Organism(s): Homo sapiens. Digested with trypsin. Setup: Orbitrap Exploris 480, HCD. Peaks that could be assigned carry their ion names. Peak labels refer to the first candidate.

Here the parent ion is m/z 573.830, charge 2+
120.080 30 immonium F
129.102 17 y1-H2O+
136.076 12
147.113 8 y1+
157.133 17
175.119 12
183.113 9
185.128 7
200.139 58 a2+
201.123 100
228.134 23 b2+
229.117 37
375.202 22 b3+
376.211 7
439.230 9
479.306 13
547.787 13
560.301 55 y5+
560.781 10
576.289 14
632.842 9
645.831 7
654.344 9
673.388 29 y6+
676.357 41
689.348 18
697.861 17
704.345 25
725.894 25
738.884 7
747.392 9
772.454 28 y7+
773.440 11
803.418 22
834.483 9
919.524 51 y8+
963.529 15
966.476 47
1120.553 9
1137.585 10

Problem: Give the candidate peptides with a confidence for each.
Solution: NLFVLPSTQK
Chance of being right: 99%

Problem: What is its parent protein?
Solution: Lymphocyte transmembrane adapter 1 (LAX1, Q8IWV1), residues 215 to 224.

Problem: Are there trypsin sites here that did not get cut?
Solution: None were missed.

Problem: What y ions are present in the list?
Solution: y1, y5, y6, y7 and y8.

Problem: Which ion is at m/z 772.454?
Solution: The ion y7+ accounts for m/z 772.454: the last 7 residues (VLPSTQK), charge 1+.